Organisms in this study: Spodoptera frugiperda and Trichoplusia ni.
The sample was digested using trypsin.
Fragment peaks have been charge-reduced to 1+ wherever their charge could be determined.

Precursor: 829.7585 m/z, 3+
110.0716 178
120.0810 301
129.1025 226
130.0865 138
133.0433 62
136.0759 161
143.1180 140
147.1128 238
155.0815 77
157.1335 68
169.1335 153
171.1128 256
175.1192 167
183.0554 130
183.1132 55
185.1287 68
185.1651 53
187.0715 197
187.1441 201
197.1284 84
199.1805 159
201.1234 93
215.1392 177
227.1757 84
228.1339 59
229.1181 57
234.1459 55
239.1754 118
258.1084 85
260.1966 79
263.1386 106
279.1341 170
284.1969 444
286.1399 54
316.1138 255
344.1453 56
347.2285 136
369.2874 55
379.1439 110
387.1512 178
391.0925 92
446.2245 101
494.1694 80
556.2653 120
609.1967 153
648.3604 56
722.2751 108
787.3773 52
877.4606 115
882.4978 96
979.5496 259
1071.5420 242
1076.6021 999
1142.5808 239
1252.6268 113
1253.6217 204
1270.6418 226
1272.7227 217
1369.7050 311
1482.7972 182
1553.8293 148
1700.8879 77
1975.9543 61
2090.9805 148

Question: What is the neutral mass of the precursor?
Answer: The m/z less the proton mass (1.00728), all multiplied by 3, is 2486.254 Da.

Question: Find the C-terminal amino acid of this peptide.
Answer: K = lysine.

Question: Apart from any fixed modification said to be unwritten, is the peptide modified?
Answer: Yes, the peptide is modified: carbamidomethylation on C7.

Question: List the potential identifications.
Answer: LGLLDDC[+57.0215]FALVQAGHTQTAESLK
Chance of being right: 99%

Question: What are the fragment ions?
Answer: 110.0716 is H immonium; 120.0810 is F immonium; 129.1025 is y1-H2O; 130.0865 is y1-NH3; 133.0433 is C(cam) immonium; 143.1180 is a2; 147.1128 is y1; 157.1335 is internal-AL-CO; 171.1128 is b2; 183.1132 is internal-SL-H2O; 185.1287 is internal-AL; 199.1805 is internal-LL-CO; 201.1234 is internal-SL; 227.1757 is internal-LL; 228.1339 is internal-VQ; 229.1181 is internal-LD; 260.1966 is y2; 284.1969 is b3; 344.1453 is internal-LDD; 347.2285 is y3; 379.1439 is internal-C[+57.0215]FA; 391.0925 is internal-DDC[+57.0215]; 494.1694 is internal-DC[+57.0215]FA; 648.3604 is y6; 877.4606 is y8; 1071.5420 is y10; 1142.5808 is y11; 1252.6268 is y12-H2O; 1253.6217 is y12-NH3; 1270.6418 is y12; 1369.7050 is y13; 1482.7972 is y14; 1553.8293 is y15; 1700.8879 is y16; 1975.9543 is y18; 2090.9805 is y19

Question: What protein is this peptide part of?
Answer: Aminopeptidase (LOC118272319, A0A9R0DLI3, Spodoptera frugiperda), residues 653 to 675; the same sequence is also encoded elsewhere (other genes: 2).

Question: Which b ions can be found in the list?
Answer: b2 and b3.

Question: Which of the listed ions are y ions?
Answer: y1, y2, y3, y6, y8, y10, y11, y12, y13, y14, y15, y16, y18 and y19.

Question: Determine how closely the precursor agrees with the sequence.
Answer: A theoretical m/z of 829.7565 puts the error at +2.5 ppm.